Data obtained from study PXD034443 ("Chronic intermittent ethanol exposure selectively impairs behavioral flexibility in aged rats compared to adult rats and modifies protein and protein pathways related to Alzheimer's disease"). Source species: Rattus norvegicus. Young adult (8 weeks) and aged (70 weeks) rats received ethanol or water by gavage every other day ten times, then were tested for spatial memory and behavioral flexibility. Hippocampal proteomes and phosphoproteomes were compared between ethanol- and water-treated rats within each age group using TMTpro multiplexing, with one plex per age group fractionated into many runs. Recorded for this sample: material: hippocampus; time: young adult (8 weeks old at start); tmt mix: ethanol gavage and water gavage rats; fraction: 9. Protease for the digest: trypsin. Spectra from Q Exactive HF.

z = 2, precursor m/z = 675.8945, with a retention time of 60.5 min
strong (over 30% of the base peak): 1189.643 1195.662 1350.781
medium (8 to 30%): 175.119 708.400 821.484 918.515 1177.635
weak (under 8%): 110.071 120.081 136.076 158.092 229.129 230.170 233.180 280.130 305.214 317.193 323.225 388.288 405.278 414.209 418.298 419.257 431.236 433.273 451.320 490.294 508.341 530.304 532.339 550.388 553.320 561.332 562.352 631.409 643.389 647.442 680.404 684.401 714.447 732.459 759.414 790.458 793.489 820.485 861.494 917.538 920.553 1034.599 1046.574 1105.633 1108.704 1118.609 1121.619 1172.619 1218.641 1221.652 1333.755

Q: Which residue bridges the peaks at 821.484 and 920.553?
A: That is a gap of 99.069, so it matches valine (V) (residue mass 99.068).

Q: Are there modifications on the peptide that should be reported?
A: Yes, a TMTpro tag on the N-terminus.

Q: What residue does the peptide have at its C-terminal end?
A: Residue: arginine (R).

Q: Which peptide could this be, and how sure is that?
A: [+304.2071]-QGAFLVNAAR
Reliability: very strong, 99%

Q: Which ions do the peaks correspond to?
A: 1350.781 (parent+), 821.484 (b5+), 708.400 (b4+), 918.515 (y9+), 175.119 (y1+), 920.553 (b6+), 433.273 (b1+), 305.214 (whole tag), 561.332 (b3+), 120.081 (imm F), 790.458 (y7+), 414.209 (y4-NH3+), 1034.599 (b7+), 158.092 (y1-NH3+), 861.494 (y8+), 1105.633 (b8+), 405.278 (a1+), 431.236 (y4+), 643.389 (y6+), 229.129 (y2-NH3+), 793.489 (a5+), 490.294 (b2+), 530.304 (y5+), 317.193 (y3+), 680.404 (a4+)

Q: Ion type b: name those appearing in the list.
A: b1, b2, b3, b4, b5, b6, b7 and b8.